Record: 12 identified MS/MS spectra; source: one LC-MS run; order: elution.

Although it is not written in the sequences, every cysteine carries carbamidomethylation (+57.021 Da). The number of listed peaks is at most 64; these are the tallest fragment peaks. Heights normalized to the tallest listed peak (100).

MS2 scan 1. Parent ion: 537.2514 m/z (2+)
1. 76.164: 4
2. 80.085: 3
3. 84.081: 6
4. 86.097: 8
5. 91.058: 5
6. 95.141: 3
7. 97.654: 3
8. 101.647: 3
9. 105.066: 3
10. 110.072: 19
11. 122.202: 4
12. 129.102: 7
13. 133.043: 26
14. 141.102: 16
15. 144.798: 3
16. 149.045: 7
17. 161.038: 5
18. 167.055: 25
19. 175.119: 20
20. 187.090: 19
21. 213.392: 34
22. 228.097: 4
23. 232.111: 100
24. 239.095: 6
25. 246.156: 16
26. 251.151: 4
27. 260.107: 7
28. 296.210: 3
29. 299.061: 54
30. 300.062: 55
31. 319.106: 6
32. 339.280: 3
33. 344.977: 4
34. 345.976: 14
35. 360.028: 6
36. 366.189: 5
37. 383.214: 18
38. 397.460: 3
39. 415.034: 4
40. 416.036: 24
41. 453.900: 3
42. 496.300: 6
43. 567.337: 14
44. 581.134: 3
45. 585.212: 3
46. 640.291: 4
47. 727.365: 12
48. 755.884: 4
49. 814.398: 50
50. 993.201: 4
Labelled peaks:
175.12,y1+
246.16,y2+
383.21,y3+
496.30,y4+
567.34,y5+
727.37,y6+
814.40,y7+
260.11,b2+
366.19,y3-NH3+
133.04,a1+
232.11,a2+
251.15,int(IH)
319.11,int(SCA)
86.10,imm. L/I
110.07,imm. H
Best candidate: CVSCAIHAR - 99%
Error: -2.2 ppm
Backbone bonds with an ion: 7 of 8
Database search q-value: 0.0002

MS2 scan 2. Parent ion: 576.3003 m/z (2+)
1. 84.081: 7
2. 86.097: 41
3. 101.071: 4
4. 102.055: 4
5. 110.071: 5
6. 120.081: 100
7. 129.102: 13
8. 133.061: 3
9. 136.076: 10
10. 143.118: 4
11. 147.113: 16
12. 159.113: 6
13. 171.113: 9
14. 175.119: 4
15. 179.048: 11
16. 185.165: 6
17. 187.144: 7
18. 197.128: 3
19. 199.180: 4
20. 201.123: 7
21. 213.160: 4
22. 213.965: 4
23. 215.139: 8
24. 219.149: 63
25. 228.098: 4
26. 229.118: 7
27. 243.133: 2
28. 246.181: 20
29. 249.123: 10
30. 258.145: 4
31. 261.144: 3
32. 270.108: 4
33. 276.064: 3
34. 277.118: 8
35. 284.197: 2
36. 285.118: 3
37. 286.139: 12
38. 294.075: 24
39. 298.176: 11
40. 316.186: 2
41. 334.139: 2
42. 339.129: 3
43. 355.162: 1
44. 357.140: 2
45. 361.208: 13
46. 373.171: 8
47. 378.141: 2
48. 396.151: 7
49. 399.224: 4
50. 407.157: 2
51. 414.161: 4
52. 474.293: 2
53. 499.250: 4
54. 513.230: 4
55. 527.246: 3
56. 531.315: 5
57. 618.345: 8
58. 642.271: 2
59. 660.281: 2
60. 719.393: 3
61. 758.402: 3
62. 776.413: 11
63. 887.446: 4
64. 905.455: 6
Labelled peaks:
147.11,y1+
246.18,y2+
361.21,y3+
474.29,y4+
531.32,y5+
618.35,y6+
719.39,y7+
776.41,y8+
905.46,y9+
129.10,y1-H2O+
758.40,y8-H2O+
887.45,y9-H2O+
219.15,a2+
143.12,int(GI-CO)
171.11,int(GI)
201.12,int(ID-CO)
229.12,int(ID)
249.12,int(FE-CO)
258.15,int(SGI)
277.12,int(FE)
286.14,int(GID)
334.14,int(FEG)
373.17,int(SGID)
84.08,imm. K-NH3
86.10,imm. L/I
102.06,imm. E
120.08,imm. F
Best candidate: VFEGTSGIDVK - 99%
Error: -0.8 ppm
Backbone bonds with an ion: 9 of 10
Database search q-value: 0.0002

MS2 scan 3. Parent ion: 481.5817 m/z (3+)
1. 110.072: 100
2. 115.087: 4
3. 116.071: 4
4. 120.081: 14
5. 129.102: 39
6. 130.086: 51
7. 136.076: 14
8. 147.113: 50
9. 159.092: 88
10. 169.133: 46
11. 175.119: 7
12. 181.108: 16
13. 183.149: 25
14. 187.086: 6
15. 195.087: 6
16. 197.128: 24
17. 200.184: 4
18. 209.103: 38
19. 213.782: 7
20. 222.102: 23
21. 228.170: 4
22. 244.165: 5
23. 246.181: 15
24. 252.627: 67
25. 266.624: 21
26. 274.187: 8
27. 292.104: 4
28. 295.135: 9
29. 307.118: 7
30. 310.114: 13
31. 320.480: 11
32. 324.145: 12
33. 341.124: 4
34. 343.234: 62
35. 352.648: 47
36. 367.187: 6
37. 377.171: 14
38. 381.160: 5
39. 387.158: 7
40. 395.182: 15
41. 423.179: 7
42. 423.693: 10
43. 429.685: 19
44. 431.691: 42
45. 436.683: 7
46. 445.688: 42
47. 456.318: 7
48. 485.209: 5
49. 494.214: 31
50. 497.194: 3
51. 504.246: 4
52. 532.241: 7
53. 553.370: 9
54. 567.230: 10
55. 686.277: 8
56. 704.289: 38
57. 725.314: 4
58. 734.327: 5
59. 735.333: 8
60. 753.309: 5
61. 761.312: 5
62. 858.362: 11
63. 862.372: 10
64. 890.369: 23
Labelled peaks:
147.11,y1+
246.18,y2+
343.23,y3+
456.32,y4+
553.37,y5+
209.10,b2+
395.18,b3+
532.24,b4+
266.62,b4++
295.14,b5++
704.29,b6+
352.65,b6++
890.37,b7+
445.69,b7++
494.21,b8++
129.10,y1-H2O+
130.09,y1-NH3+
228.17,y2-H2O+
377.17,b3-H2O+
686.28,b6-H2O+
436.68,b7-H2O++
485.21,b8-H2O++
181.11,a2+
367.19,a3+
504.25,a4+
862.37,a7+
169.13,int(PV-CO)
195.09,int(HG)
197.13,int(PV)
310.11,int(HGD)
324.15,int(WH)
110.07,imm. H
159.09,imm. W
Best candidate: HAWHGDWPLPVK - 99%
Error: -1.5 ppm
Backbone bonds with an ion: 10 of 11
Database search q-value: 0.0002

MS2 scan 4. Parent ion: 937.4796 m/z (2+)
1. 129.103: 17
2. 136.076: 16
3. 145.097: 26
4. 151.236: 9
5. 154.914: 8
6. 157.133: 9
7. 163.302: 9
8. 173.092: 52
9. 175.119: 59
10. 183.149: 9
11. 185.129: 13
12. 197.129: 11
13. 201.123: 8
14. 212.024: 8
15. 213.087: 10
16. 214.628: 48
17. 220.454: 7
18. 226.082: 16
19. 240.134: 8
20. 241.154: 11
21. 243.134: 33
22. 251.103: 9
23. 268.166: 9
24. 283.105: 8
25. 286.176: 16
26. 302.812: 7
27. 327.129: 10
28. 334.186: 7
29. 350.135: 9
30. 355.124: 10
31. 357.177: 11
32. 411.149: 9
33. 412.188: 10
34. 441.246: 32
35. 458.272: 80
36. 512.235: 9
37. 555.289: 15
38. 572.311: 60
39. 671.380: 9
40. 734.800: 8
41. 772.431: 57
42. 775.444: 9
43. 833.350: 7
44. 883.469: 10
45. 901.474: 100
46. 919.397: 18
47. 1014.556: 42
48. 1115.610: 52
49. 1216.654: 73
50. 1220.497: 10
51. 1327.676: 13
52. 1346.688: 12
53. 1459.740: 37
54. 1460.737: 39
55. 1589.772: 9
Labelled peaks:
175.12,y1+
458.27,y4+
572.31,y5+
671.38,y6+
772.43,y7+
901.47,y8+
1014.56,y9+
1115.61,y10+
1216.65,y11+
1459.74,y13+
173.09,b2+
286.18,b3+
441.25,y4-NH3+
555.29,y5-NH3+
883.47,y8-H2O+
1327.68,y12-H2O+
268.17,b3-H2O+
512.24,b5-NH3+
145.10,a2+
157.13,int(AL-CO)
185.13,int(AL)
201.12,int(TV)
243.13,int(LE)
357.18,int(LEN)
1460.74,y13+ M+1
Best candidate: TALENETTIETVNPSVR - 99%
Error: +0.9 ppm
Backbone bonds with an ion: 12 of 16
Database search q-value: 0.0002

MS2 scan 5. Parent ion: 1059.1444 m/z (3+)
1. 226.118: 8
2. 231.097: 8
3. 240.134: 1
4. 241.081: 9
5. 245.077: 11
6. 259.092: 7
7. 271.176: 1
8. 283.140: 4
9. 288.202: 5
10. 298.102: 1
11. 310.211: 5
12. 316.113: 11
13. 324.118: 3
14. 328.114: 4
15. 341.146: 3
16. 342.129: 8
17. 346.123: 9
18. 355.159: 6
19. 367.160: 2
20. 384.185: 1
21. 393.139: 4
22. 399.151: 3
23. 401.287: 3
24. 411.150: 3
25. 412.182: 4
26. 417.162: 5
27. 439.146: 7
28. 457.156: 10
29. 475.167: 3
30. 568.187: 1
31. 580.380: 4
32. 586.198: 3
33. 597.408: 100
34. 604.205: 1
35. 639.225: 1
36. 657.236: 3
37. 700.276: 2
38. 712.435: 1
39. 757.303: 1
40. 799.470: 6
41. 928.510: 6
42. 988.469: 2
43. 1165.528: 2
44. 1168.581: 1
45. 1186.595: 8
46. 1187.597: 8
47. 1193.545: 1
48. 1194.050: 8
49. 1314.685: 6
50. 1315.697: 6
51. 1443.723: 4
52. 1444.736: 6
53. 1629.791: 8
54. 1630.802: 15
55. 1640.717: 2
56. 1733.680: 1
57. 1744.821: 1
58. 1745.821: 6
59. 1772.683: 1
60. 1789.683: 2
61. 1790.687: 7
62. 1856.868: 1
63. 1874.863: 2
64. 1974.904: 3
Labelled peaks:
288.20,y2+
401.29,y3+
597.41,y5+
712.44,y6+
799.47,y7+
928.51,y8+
1186.60,y10+
1314.69,y11+
1443.72,y12+
1629.79,y14+
1744.82,y15+
1974.90,y17+
1193.55,y21++
259.09,b2+
475.17,b4+
604.21,b5+
271.18,y2-NH3+
580.38,y5-NH3+
1168.58,y10-H2O+
241.08,b2-H2O+
342.13,b3-H2O+
457.16,b4-H2O+
586.20,b5-H2O+
657.24,b6-H2O+
231.10,a2+
226.12,int(PQ)
245.08,int(DE)
283.14,int(GPQ)
298.10,int(DEA-H2O)
310.21,int(PVI)
316.11,int(DEA)
328.11,int(ETD-H2O)
346.12,int(ETD)
355.16,int(PQE)
412.18,int(GPQE)
417.16,int(TDEA)
700.28,int(PQETED)
1187.60,y10+ M+1
1194.05,y21++ M+1
1315.70,y11+ M+1
1444.74,y12+ M+1
1630.80,y14+ M+1
1745.82,y15+ M+1
Best candidate: EETDEALGPQETEDGEEKEEESDPVIIR isolated at M+2 - 98%
Backbone bonds with an ion: 16 of 27
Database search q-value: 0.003

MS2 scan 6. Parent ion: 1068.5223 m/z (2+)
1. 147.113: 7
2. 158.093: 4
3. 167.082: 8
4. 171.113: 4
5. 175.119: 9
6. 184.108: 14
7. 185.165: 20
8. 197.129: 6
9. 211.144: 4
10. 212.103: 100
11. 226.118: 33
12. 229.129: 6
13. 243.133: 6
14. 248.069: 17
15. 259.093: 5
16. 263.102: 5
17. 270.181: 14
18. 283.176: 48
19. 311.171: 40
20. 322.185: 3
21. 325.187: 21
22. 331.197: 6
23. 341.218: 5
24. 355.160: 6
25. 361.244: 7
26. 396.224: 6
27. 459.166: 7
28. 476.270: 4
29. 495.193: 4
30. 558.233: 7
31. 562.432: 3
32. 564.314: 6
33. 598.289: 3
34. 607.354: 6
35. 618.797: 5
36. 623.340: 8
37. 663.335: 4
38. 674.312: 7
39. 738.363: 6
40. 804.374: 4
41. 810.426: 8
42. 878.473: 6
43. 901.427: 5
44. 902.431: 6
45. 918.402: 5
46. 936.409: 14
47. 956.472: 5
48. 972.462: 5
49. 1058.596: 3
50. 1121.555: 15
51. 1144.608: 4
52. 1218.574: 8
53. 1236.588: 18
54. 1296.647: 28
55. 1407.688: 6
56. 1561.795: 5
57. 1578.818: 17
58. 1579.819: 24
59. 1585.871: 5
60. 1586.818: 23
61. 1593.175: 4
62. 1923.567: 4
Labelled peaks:
147.11,y1+
361.24,y3+
476.27,y4+
623.34,y5+
738.36,y6+
901.43,y7+
972.46,y8+
1296.65,y11+
1578.82,y14+
248.07,b2+
459.17,b4+
558.23,b5+
1561.80,y14-NH3+
1579.82,y14+ M+1
Best candidate: SCPNVPGKPQVAYDFDLTK - 99%
Error: -2.7 ppm
Backbone bonds with an ion: 11 of 18
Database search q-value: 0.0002

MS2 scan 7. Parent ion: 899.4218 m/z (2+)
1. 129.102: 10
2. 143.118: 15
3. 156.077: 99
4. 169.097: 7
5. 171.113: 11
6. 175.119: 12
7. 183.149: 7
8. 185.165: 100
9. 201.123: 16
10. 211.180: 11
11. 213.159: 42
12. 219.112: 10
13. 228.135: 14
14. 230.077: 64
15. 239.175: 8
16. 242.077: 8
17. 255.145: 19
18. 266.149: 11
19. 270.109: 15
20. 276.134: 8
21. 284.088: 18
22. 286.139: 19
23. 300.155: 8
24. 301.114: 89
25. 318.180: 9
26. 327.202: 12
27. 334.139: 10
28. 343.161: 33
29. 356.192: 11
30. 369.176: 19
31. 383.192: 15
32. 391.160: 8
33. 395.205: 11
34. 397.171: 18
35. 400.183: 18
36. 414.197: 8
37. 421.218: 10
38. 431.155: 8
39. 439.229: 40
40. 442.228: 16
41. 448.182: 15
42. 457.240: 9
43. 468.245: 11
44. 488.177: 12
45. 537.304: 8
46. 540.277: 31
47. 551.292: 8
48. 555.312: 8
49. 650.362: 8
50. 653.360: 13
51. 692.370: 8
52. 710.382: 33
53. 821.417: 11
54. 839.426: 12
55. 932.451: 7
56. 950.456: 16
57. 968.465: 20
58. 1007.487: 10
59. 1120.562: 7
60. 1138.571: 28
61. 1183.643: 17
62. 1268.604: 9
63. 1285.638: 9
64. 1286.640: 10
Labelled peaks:
175.12,y1+
551.29,y4+
650.36,y5+
1007.49,y8+
1268.60,y10+
270.11,b3-H2O+
383.19,b4-H2O+
Best candidate: ATDIENFNNEVQTFR - 85%
Error: -2.2 ppm
Backbone bonds with an ion: 5 of 14
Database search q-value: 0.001

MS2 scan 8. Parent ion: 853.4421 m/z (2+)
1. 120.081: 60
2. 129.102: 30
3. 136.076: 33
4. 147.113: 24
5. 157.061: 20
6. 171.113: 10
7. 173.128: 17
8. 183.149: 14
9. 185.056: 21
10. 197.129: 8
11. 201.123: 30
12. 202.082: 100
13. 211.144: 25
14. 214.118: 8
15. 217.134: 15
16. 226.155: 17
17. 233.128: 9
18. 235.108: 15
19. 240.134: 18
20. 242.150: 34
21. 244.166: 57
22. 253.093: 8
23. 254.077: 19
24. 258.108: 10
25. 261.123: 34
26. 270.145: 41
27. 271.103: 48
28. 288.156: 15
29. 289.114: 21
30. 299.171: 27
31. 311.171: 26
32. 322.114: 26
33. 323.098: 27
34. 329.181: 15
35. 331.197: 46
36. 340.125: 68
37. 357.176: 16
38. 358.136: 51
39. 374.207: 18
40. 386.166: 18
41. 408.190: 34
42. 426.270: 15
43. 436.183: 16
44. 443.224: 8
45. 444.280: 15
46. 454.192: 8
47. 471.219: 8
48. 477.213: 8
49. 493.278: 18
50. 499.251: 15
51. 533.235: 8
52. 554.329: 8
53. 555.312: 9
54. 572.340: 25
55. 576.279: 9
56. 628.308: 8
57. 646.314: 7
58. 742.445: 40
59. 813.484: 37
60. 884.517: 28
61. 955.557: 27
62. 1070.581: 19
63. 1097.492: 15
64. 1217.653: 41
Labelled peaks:
147.11,y1+
244.17,y2+
331.20,y3+
444.28,y4+
572.34,y5+
742.45,y7+
813.48,y8+
884.52,y9+
955.56,y10+
1070.58,y11+
1217.65,y12+
202.08,b2+
289.11,b3+
129.10,y1-H2O+
226.16,y2-H2O+
426.27,y4-H2O+
554.33,y5-H2O+
555.31,y5-NH3+
185.06,b2-NH3+
271.10,b3-H2O+
358.14,b4-H2O+
471.22,b5-H2O+
171.11,int(GI)
173.13,int(SI-CO)
201.12,int(SI)
214.12,int(AAA)
242.15,int(IQ)
258.11,int(DAA)
270.15,int(SSI-H2O)
288.16,int(SSI)
299.17,int(GIQ)
311.17,int(QLS-H2O)
329.18,int(QLS)
120.08,imm. F
Best candidate: SNSSIFDAAAGIQLSPK - 99%
Error: +0.8 ppm
Backbone bonds with an ion: 13 of 16
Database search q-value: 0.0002

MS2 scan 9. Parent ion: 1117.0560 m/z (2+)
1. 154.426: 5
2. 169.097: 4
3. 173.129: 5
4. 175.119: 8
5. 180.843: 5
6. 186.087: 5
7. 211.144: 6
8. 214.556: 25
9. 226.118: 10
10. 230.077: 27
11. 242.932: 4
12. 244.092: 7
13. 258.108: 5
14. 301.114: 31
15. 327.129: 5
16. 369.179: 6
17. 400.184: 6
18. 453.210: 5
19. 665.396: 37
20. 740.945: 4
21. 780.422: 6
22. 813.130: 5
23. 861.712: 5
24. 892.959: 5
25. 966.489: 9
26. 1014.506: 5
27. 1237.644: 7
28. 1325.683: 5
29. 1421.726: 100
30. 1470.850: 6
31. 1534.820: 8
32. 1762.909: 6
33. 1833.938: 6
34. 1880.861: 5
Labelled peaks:
175.12,y1+
665.40,y5+
780.42,y6+
966.49,y8+
1237.64,y11+
1421.73,y13+
1534.82,y14+
1762.91,y16+
1833.94,y17+
230.08,b2+
301.11,b3+
400.18,b4+
453.21,b5-H2O+
186.09,int(AN)
211.14,int(LP)
Best candidate: NDAVANNLPSSALGEDTYLIR - 99%
Error: -2.1 ppm
Backbone bonds with an ion: 11 of 20
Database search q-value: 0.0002

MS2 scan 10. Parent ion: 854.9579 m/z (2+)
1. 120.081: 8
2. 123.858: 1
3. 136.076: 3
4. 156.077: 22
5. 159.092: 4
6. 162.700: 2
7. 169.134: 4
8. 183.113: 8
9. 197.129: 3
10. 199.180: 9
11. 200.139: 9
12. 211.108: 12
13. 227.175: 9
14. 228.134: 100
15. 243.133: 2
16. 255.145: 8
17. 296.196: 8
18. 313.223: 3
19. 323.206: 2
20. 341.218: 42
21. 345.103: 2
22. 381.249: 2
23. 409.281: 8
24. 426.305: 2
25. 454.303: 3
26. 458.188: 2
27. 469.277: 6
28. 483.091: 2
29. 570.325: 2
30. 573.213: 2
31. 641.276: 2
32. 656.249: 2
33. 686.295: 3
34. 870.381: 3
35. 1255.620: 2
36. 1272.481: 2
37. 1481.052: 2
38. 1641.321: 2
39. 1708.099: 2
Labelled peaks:
156.08,y1+
255.15,y2+
469.28,y4+
570.33,y5+
1255.62,y12+
228.13,b2+
341.22,b3+
454.30,b4+
211.11,b2-NH3+
323.21,b3-H2O+
200.14,a2+
313.22,a3+
426.31,a4+
199.18,int(LI-CO)
227.18,int(LI)
345.10,int(DDGG)
Best candidate: LNLILDDGGDLTTLVH - 90%
Error: -1.8 ppm
Backbone bonds with an ion: 7 of 15
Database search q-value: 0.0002

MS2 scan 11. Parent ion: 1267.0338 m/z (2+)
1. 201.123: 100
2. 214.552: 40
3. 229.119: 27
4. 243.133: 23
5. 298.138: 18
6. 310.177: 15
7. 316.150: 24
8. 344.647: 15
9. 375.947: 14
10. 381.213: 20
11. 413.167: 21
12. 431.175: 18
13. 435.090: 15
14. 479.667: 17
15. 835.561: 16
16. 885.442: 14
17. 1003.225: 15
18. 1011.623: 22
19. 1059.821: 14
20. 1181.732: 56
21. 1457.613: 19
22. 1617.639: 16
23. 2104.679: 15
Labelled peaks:
310.18,y2+
381.21,y3+
885.44,y7+
1617.64,y13+
229.12,b2+
316.15,b3+
431.18,b4+
298.14,b3-H2O+
413.17,b4-H2O+
201.12,a2+
243.13,int(LE)
Best candidate: DLSDLEELEDDEDEDFLEAYK isolated at M+1 - 90%
Backbone bonds with an ion: 7 of 20
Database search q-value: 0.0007

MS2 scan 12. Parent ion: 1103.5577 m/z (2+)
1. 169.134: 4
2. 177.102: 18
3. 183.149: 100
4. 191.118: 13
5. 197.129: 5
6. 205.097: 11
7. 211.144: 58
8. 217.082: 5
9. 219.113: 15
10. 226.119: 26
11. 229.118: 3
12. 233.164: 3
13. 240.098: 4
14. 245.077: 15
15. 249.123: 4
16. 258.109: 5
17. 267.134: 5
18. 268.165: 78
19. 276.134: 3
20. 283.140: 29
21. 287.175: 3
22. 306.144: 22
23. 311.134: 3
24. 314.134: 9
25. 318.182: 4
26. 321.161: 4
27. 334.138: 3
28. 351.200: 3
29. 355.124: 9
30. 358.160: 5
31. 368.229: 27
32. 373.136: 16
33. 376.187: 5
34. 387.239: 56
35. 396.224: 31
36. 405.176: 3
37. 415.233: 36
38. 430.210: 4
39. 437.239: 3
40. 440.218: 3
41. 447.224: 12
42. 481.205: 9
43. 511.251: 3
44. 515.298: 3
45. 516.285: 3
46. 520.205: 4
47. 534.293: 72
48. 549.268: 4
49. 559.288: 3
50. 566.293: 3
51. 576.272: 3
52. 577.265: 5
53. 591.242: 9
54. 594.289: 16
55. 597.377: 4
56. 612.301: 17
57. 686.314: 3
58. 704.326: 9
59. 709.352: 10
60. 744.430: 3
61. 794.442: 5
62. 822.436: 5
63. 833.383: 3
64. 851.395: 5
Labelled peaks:
267.13,y2+
437.24,y4+
534.29,y5+
744.43,y7+
219.11,b2+
447.22,b4+
576.27,b5+
704.33,b6+
851.40,b7+
249.12,y2-H2O+
306.14,y3-H2O+
516.29,y5-H2O+
686.31,b6-H2O+
833.38,b7-H2O+
191.12,a2+
268.17,int(PLG)
283.14,int(PQG)
314.13,int(SEP)
318.18,int(LGF)
355.12,int(DEQ-H2O)
358.16,int(IDE)
373.14,int(DEQ)
376.19,int(FID)
396.22,int(PQGI)
405.18,int(EQF)
415.23,int(PLGF)
430.21,int(FPQG)
520.21,int(DEQF)
612.30,int(PQGISE)
Best candidate: AFIDEQFPQGISEPIPLGFT - 90%
Error: +0.7 ppm
Backbone bonds with an ion: 9 of 19
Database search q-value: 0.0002

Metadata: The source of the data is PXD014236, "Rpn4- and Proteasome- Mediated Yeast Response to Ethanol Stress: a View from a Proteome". organism=Saccharomyces cerevisiae. Experimental condition: medium: YPD. Cleavage enzyme: trypsin. Instrument = Q Exactive HF.